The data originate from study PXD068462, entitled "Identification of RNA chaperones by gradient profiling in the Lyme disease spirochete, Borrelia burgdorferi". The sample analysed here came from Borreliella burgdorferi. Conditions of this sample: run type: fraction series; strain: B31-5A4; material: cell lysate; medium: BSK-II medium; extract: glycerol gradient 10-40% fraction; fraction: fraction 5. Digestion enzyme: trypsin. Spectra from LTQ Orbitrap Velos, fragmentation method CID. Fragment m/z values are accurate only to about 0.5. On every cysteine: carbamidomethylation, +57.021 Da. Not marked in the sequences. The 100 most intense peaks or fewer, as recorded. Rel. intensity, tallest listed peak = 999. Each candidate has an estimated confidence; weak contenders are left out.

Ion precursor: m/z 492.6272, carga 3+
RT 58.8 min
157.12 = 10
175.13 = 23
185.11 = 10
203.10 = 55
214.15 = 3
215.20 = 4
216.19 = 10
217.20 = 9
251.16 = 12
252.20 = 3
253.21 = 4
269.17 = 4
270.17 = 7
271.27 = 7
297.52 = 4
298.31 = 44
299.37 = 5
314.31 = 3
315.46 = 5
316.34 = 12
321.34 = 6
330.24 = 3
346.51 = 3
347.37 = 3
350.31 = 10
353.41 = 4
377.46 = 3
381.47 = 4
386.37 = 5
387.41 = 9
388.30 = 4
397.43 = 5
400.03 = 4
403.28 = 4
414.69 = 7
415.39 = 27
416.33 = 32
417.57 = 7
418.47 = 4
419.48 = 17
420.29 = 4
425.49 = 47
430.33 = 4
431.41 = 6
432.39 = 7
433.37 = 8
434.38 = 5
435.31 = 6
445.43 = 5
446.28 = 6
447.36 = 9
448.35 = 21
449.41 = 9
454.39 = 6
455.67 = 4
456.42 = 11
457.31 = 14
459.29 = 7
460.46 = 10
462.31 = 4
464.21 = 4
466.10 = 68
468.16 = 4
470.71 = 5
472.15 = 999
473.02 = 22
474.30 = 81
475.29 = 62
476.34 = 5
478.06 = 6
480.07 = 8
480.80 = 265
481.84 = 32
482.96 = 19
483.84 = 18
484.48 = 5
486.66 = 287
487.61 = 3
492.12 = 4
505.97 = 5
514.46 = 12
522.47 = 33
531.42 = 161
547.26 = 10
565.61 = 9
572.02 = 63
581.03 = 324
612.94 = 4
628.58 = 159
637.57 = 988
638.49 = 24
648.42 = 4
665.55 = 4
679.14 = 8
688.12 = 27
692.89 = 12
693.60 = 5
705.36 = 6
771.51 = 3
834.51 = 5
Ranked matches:
1. TTLVVKEGTVTLSK (near certain)
Mods: none; Error: -0.6 ppm; Explained intensity: 52%; Bond coverage: 5 of 13; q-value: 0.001; Protein match: Outer surface protein A (ospA, P0CL66); Position in protein: 176-189; Precursor neutral mass: 1474.860 Da
Ion assignments: {"175.13": "a2", "203.10": "b2", "298.31": "b3-H2O", "415.39": "b4", "425.49": "y12^3", "448.35": "y4", "486.66": "precursor-H2O^3", "522.47": "y10-H2O^2", "531.42": "y10^2", "572.02": "y11-H2O^2", "581.03": "y11^2", "628.58": "y12-H2O^2", "637.57": "y12^2", "688.12": "y13^2"}